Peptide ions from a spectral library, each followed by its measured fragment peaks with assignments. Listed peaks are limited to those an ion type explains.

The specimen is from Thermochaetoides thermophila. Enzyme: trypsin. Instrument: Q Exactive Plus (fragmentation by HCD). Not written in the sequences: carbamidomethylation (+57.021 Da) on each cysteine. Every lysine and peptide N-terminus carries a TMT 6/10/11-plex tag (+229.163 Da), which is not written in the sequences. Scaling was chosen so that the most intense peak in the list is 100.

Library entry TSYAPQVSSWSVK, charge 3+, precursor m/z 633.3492
159.0912 24 imm W
198.1233 2 internal PQ-CO
226.1180 22 internal PQ
230.1696 11 intact tag
246.1227 3 internal SW-CO
274.1181 3 internal SW
325.1856 3 internal PQV
366.2167 2 y4-NH3(2+)
376.2745 41 y1
418.2485 3 b2
475.3429 27 y2
553.3182 3 a3
562.3749 54 y3
563.3053 2 b3-H2O
581.3119 18 b3
624.3546 7 a4
652.3489 100 b4
748.4543 20 y4
835.4865 17 y5
849.4659 6 a6
877.4603 40 b6
904.5103 3 y6-H2O
922.5184 20 y6
948.5369 2 a7
976.5297 7 b7
1021.5855 5 y7
1045.5487 2 b8-H2O
1063.5588 4 b8
1132.5823 9 b9-H2O
1150.5911 5 b9
Match probability: 0.99

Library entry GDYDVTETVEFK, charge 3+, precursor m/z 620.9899
102.0547 7 imm E
120.0805 9 imm F
136.0754 11 imm Y
173.1281 9 internal VT-CO
201.1231 8 internal VT
213.0866 16 internal TE-H2O
229.1180 4 internal VE
230.1697 28 intact tag
231.0970 8 internal TE
376.2747 71 y1
402.2177 6 b2
523.3432 76 y2
565.2804 8 b3
634.3752 15 y3-H2O
652.3860 100 y3
680.3079 94 b4
751.3817 5 a5
751.4529 24 y4
779.3763 70 b5
852.5035 16 y5
862.4127 24 b6-H2O
880.4232 30 b6
1009.4661 22 b7
1092.5032 26 b8-H2O
1110.5131 9 b8
Match probability: 0.99

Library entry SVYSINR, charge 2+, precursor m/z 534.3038
112.0867 9 imm R-NH3
136.0752 7 imm Y
158.0919 12 y1-NH3
175.1186 68 y1
230.1696 59 intact tag
272.1345 29 y2-NH3
289.1614 5 y2
289.2071 6 a1
317.2014 22 b1
388.2739 11 a2
416.2748 19 b2
489.2784 8 y4
525.2999 21 p-H2O(2+)
525.7938 47 p-NH3(2+)
579.3334 40 b3
638.3699 6 a4
648.3516 18 b4-H2O
652.3400 20 y5
666.3647 100 b4
761.4397 12 b5-H2O
779.4490 39 b5
865.4969 9 a6
893.4924 35 b6
Match probability: 0.99